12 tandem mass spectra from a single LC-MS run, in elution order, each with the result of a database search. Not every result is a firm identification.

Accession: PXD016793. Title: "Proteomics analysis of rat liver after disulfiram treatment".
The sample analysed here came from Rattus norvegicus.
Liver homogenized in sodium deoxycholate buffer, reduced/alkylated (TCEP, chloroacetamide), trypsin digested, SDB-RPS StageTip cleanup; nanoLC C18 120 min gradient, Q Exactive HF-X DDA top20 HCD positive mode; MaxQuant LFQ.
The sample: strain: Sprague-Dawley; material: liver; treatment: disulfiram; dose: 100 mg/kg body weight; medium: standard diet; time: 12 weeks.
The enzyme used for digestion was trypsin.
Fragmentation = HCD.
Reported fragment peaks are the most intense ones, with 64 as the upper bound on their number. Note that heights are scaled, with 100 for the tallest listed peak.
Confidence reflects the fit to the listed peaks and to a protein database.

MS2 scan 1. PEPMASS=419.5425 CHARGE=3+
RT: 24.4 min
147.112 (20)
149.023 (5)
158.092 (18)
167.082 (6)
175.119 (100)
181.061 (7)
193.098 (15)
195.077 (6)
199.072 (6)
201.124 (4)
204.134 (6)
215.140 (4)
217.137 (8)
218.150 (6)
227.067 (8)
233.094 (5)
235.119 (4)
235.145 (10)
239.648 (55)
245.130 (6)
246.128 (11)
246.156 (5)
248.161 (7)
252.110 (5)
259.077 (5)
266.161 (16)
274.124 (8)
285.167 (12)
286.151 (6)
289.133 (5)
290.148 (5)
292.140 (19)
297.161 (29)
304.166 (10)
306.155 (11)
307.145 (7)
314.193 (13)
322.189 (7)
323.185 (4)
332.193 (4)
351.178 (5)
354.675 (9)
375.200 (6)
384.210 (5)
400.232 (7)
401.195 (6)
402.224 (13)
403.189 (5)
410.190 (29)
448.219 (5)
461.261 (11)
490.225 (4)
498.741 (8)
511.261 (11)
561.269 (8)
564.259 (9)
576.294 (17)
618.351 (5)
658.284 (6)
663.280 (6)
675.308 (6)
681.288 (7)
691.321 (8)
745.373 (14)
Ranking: no confident match

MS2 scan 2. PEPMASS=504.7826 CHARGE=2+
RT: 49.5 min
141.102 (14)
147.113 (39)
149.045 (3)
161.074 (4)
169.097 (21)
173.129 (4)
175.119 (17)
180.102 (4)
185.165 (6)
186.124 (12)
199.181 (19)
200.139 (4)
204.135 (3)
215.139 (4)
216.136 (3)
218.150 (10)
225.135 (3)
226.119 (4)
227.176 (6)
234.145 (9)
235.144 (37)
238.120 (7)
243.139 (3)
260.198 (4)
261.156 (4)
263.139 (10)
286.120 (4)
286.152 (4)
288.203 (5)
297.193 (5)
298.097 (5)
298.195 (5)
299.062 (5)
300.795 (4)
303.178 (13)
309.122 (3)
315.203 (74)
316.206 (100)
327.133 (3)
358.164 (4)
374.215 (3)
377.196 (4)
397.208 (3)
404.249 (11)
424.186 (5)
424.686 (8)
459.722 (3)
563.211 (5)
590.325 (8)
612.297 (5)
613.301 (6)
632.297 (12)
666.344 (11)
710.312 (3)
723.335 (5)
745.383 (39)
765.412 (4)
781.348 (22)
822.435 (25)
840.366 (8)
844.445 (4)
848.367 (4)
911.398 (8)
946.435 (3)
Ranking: {"GKGVFDSGLK picked at isotope +1": "99%"}
Ion assignments: 147.11 [y1]; 260.20 [y2]; 404.25 [y4]; 666.34 [y6]; 765.41 [y7]; 822.44 [y8]; 186.12 [b2]; 169.10 [b2-NH3]; 225.14 [b3-H2O]; 226.12 [b3-NH3]

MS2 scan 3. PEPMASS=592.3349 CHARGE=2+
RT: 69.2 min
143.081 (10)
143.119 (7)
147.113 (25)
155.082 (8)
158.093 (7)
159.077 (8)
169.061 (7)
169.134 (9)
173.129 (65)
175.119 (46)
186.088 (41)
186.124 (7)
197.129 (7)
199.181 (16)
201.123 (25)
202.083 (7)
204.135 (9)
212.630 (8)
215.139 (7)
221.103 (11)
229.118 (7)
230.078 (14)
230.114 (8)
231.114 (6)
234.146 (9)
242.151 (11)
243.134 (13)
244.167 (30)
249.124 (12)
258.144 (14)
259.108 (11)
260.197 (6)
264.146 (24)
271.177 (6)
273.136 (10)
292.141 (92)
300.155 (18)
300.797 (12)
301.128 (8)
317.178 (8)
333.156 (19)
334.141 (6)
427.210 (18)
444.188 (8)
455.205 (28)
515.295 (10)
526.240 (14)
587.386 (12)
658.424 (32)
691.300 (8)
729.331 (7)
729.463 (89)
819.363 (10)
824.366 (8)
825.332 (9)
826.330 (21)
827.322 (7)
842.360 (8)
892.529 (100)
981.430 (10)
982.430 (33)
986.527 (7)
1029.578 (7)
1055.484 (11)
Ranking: {"[Delta:H(2)C(2)]-AGHYAASVIIR": "90%"}
Ion assignments: 175.12 [y1]; 587.39 [y5]; 658.42 [y6]; 729.46 [y7]; 892.53 [y8]; 1029.58 [y9]; 515.30 [y9^2+]; 155.08 [b2]; 292.14 [b3]; 455.21 [b4]; 526.24 [b5]; 158.09 [y1-NH3]; 271.18 [y2-NH3]; 264.15 [a3]; 427.21 [a4]; 143.08 [AA internal]; 159.08 [AS internal]; 230.11 [AAS internal]; 258.14 [ASV internal]; 273.14 [HY-CO internal]; 301.13 [HY internal]

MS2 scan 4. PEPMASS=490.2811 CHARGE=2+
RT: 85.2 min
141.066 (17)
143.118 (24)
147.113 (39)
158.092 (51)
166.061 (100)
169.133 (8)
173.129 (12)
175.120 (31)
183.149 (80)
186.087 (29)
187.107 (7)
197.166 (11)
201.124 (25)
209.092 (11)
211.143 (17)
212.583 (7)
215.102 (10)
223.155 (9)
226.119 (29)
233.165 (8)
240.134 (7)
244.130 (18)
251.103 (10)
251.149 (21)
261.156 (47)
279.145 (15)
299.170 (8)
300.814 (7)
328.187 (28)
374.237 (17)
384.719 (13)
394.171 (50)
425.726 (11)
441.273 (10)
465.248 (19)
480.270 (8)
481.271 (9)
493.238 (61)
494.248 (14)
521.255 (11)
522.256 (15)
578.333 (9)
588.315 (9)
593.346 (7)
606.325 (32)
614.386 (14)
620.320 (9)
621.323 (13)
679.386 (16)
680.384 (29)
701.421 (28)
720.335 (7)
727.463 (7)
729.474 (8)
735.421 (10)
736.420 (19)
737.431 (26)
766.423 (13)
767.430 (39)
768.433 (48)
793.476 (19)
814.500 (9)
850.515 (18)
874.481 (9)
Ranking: {"[Formyl]-HIDVLINK": "90%"}
Ion assignments: 147.11 [y1]; 261.16 [y2]; 374.24 [y3]; 701.42 [y6]; 814.50 [y7]; 166.06 [b1]; 279.15 [b2]; 394.17 [b3]; 493.24 [b4]; 606.33 [b5]; 244.13 [y2-NH3]; 588.32 [b5-H2O]; 251.15 [a2]; 465.25 [a4]; 578.33 [a5]; 328.19 [IDV internal]; 441.27 [IDVL internal]

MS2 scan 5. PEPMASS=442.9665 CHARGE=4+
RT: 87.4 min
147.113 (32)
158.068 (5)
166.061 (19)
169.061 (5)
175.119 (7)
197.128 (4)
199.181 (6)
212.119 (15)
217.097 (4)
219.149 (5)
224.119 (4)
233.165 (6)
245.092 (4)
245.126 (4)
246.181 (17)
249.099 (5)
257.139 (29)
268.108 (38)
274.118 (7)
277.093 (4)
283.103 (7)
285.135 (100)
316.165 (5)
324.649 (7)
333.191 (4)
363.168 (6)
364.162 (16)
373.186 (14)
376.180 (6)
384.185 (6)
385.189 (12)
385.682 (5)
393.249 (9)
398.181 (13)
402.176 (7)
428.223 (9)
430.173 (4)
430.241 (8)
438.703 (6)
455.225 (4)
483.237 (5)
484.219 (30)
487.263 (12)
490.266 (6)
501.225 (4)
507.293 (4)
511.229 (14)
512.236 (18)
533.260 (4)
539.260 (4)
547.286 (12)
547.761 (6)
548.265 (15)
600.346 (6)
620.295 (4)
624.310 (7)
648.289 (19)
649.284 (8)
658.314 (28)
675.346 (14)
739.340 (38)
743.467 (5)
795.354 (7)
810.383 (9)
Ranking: {"FHPEHFLDAQGN[Ammonia-loss]FVK": "65%", "FHPEHFLDAQ[Ammonia-loss]GNFVK": "5%"}
The fragments leave the site open.
Ion assignments, taking the likeliest candidate: 147.11 [y1]; 246.18 [y2]; 393.25 [y3]; 197.13 [y3^2+]; 490.27 [y4]; 547.29 [y5]; 675.35 [y6]; 285.14 [b2]; 511.23 [b4]; 648.29 [b5]; 324.65 [b5^2+]; 795.35 [b6]; 398.18 [b6^2+]; 512.24 [b8^2+]; 547.76 [b9^2+]; 658.31 [y6-NH3]; 257.14 [a2]; 483.24 [a4]; 620.30 [a5]; 217.10 [N[Ammonia-loss]F-CO internal]; 245.09 [N[Ammonia-loss]F internal]; 283.10 [QGN[Ammonia-loss] internal]; 364.16 [HPE internal]; 430.17 [QGN[Ammonia-loss]F internal]; 624.31 [PEHFL internal]; 739.34 [PEHFLD internal]

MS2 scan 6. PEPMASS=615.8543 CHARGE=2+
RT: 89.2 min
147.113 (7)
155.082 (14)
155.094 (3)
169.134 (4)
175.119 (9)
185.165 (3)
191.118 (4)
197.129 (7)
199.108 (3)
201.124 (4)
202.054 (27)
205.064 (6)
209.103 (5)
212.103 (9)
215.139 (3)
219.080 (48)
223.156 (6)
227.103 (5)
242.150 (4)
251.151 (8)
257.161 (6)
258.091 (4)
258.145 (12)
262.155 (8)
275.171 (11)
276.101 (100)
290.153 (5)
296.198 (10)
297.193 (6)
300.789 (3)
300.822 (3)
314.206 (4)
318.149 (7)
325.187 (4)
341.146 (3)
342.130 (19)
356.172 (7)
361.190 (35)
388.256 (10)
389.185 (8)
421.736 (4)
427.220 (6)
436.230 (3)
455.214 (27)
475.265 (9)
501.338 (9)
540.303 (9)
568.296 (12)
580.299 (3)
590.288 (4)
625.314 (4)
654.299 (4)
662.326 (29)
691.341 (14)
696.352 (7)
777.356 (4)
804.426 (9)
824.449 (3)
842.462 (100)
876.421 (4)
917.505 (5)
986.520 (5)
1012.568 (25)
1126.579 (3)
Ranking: {"LTVLITN[Deamidated]SNVR": "85%"}
Ion assignments: 175.12 [y1]; 475.27 [y4]; 590.29 [y5]; 691.34 [y6]; 804.43 [y7]; 917.51 [y8]; 215.14 [b2]; 314.21 [b3]; 257.16 [y2-NH3]; 197.13 [b2-H2O]; 296.20 [b3-H2O]

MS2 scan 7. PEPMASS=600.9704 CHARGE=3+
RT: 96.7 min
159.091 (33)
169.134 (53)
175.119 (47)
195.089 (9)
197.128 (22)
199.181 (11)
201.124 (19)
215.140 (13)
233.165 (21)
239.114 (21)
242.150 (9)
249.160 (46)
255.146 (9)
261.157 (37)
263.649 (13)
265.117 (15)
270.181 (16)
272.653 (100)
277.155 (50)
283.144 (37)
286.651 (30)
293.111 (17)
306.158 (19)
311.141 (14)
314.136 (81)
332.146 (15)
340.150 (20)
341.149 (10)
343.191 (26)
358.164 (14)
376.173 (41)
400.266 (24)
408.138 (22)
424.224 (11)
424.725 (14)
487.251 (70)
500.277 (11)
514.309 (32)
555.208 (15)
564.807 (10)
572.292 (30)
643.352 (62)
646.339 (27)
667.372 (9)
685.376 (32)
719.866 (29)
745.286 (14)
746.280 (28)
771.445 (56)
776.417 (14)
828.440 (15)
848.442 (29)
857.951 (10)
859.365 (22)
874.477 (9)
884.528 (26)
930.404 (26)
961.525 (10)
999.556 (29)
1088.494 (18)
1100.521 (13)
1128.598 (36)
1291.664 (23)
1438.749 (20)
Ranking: no reliable match

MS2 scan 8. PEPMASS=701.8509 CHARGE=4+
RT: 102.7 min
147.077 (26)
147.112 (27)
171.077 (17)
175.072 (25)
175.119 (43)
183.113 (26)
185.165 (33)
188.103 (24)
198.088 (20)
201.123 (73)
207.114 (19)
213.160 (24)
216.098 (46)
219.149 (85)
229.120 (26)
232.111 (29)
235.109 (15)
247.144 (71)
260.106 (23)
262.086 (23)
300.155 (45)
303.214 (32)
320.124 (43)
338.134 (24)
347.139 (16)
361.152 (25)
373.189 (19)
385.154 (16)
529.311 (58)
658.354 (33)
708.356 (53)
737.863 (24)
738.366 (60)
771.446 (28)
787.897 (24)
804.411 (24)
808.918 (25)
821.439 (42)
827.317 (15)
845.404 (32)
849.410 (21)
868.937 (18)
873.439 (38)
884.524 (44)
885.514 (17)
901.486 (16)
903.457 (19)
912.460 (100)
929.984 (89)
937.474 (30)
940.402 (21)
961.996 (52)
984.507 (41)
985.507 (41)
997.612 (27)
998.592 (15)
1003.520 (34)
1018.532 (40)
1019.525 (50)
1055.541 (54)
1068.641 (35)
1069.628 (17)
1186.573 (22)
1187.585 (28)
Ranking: {"SSYATC[Carbamidomethyl]VLVSEEDTH[Carbamidomethyl]AIIIEPEKR": "65%", "SSYATC[Carbamidomethyl]VLVSEE[Carbamidomethyl]DTHAIIIEPEKR": "5%"}
The fragments leave the site open.
Ion assignments, taking the likeliest candidate: 175.12 [y1]; 303.21 [y2]; 529.31 [y4]; 658.35 [y5]; 771.45 [y6]; 884.52 [y7]; 997.61 [y8]; 1068.64 [y9]; 868.94 [y14^2+]; 912.46 [y15^2+]; 962.00 [y16^2+]; 1018.53 [y17^2+]; 175.07 [b2]; 338.13 [b3]; 903.46 [y15-H2O^2+]; 320.12 [b3-H2O]; 147.08 [a2]; 361.15 [TC[Carbamidomethyl]V internal]; 373.19 [C[Carbamidomethyl]VL internal]

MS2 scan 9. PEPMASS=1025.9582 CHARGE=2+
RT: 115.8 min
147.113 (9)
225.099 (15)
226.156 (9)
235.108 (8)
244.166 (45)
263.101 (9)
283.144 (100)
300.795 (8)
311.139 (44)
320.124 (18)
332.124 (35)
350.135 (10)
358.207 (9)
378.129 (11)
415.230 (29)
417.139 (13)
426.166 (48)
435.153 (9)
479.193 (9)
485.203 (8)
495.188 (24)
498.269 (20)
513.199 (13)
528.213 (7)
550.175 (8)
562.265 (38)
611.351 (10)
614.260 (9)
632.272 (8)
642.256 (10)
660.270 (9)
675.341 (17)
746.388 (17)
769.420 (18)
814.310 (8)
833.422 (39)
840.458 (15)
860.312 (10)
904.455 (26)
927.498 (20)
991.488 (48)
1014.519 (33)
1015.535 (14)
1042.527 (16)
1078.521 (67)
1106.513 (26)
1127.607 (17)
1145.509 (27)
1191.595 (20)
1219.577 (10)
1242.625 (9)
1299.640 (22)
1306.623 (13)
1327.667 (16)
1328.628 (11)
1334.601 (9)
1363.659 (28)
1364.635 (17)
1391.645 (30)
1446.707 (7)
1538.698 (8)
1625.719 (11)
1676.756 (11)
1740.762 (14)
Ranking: no peptide assigned

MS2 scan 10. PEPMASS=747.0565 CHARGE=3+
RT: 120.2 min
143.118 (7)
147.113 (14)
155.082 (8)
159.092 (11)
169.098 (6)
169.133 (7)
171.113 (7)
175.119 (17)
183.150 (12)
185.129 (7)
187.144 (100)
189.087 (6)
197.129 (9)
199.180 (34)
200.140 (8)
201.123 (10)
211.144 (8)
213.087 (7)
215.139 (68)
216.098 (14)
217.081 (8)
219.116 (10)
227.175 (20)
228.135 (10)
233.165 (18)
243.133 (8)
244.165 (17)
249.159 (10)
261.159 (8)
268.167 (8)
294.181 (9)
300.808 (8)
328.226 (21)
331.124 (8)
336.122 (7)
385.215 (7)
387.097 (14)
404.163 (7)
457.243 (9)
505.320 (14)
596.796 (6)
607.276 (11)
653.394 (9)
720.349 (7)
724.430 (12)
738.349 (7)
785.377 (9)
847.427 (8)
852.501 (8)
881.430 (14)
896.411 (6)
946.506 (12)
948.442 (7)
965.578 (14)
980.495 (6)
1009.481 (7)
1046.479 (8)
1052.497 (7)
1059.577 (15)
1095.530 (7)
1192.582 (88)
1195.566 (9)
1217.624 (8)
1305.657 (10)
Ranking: {"TIILYDTNLPDVSAK[Carbamidomethyl]DFEK": "30%"}
Ion assignments: 147.11 [y1]; 881.43 [y7]; 980.50 [y8]; 1095.53 [y9]; 1192.58 [y10]; 596.80 [y10^2+]; 1305.66 [y11]; 215.14 [b2]; 328.23 [b3]; 197.13 [b2-H2O]; 187.14 [a2]; 331.12 [DTN internal]

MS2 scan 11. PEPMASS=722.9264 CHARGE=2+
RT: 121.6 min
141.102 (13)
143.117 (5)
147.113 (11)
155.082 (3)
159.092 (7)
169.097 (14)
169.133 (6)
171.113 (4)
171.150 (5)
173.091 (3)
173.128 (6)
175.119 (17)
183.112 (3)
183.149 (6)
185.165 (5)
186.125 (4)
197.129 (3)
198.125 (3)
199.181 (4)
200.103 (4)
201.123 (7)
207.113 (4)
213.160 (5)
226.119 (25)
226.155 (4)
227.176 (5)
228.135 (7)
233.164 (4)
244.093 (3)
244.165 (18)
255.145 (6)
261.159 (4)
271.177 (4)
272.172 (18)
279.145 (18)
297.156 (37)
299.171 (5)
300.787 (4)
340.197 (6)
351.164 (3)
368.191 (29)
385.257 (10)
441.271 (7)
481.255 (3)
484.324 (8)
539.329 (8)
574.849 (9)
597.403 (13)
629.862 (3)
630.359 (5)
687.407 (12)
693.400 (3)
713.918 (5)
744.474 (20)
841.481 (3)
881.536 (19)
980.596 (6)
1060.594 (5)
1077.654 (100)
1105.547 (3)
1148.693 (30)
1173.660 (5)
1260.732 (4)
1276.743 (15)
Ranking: {"APQAPVHFLVIPR": "99%"}
Ion assignments: 175.12 [y1]; 272.17 [y2]; 385.26 [y3]; 484.32 [y4]; 597.40 [y5]; 744.47 [y6]; 881.54 [y7]; 441.27 [y7^2+]; 980.60 [y8]; 1077.65 [y9]; 539.33 [y9^2+]; 1148.69 [y10]; 574.85 [y10^2+]; 1276.74 [y11]; 687.41 [y12^2+]; 169.10 [b2]; 297.16 [b3]; 368.19 [b4]; 1060.59 [b10]; 255.15 [y2-NH3]; 630.36 [y11-NH3^2+]; 279.15 [b3-H2O]; 351.16 [b4-NH3]; 141.10 [a2]; 340.20 [a4]; 713.92 [precursor-H2O^2+]; 169.13 [PV-CO internal]; 185.17 [LV-CO internal]; 197.13 [PV internal]; 198.13 [PQ-CO internal]; 200.10 [QA internal]; 213.16 [LV internal]; 226.12 [PQ internal]; 233.16 [FL-CO internal]; 261.16 [FL internal]; 481.26 [PVHF internal]

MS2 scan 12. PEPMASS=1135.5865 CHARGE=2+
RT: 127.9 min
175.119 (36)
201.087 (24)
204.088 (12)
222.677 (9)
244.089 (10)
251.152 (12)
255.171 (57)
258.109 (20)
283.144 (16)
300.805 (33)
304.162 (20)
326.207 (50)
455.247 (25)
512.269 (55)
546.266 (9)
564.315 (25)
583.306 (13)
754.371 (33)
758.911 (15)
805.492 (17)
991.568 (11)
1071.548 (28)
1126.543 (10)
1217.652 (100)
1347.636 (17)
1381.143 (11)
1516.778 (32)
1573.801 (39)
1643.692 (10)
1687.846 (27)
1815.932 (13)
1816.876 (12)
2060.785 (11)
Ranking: {"[Formyl]-IIAEGANGPTTPEADKIFLER": "90%"}
Ion assignments: 175.12 [y1]; 304.16 [y2]; 564.32 [y4]; 805.49 [y6]; 991.57 [y8]; 1217.65 [y10]; 1516.78 [y13]; 758.91 [y13^2+]; 1573.80 [y14]; 1687.85 [y15]; 1815.93 [y17]; 255.17 [b2]; 326.21 [b3]; 455.25 [b4]; 512.27 [b5]; 583.31 [b6]; 754.37 [b8]; 201.09 [AE internal]; 258.11 [AEG internal]